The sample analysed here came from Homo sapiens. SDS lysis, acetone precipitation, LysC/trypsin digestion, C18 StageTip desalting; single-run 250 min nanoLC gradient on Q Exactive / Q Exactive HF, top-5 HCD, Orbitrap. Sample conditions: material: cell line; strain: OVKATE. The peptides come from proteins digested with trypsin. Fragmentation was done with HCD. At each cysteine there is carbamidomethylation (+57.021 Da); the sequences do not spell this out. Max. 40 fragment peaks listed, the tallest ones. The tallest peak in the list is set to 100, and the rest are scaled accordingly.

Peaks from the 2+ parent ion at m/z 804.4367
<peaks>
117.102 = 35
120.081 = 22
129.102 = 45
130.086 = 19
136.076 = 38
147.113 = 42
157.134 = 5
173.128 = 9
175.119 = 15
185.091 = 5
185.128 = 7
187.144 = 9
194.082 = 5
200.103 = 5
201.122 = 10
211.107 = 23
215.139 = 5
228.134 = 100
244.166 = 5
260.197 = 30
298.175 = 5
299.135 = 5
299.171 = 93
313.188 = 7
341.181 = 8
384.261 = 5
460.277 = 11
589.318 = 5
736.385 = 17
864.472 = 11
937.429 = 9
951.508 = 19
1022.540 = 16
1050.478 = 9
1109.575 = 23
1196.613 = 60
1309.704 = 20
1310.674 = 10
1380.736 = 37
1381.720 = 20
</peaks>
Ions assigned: 147.113 y1 +K | 260.197 y2 +L | 460.277 y4 +AE | 589.318 y5 +E | 736.385 y6 +F | 864.472 y7 +K | 951.508 y8 +S | 1022.540 y9 +A | 1109.575 y10 +S | 1196.613 y11 +S | 1309.704 y12 +L | 1380.736 y13 +A | 228.134 b2 +VQ | 299.171 b3 +A | 129.102 y1-H2O | 130.086 y1-NH3 | 211.107 b2-NH3 | 157.134 internal AL-CO | 173.128 internal LS-CO | 185.128 internal AL | 200.103 internal QA | 201.122 internal LS | 313.188 internal QAL | 120.081 F immonium
Top hit: VQALSSASKFEAELK - 99%
PTMs: none
Chemical formula: C71H118N18O24
Monoisotopic mass: 1606.8566 Da
Precursor error: +1.4 ppm
Share of listed intensity explained: 77%
Cleavages seen: 12 of 14
From protein: EF-hand domain-containing protein D1 (EFHD1, Q9BUP0)
Protein positions: 196-210
Organism: Homo sapiens
Residues whose order the peaks leave open: V1-Q2, A12-E13